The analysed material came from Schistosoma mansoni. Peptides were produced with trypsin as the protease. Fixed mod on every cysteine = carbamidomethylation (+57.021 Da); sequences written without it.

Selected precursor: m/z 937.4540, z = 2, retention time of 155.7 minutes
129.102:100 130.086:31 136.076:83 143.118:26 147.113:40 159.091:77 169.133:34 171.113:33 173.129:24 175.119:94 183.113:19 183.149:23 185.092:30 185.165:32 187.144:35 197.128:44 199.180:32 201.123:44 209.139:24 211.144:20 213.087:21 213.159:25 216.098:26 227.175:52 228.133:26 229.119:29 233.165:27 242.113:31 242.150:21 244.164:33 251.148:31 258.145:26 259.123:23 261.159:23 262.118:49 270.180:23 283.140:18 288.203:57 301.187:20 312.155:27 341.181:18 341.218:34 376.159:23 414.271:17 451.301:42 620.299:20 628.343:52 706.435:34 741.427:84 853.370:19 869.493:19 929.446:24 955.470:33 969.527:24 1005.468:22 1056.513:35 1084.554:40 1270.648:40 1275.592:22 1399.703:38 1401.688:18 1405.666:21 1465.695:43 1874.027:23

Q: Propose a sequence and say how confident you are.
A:
* FNNVEWDLDLGPGEIR: 99%

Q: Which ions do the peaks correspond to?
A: 159.091 immonium W, 175.119 y1, 262.118 b2, 288.203 y2, 376.159 b3, 628.343 y6, 741.427 y7, 969.527 y9, 1084.554 y10, 1270.648 y11, 1399.703 y12

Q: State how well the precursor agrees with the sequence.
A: Referenced to the computed m/z of 937.4576, the error is -3.8 ppm.

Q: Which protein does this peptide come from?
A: DUF4139 domain-containing protein (A0A5K4ENJ7), residues 1110 to 1125 (other genes whose proteins hold it: 5).

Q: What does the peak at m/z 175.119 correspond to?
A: The peak at m/z 175.119 is assigned to y1, which represents the last residue (R), charge 1+.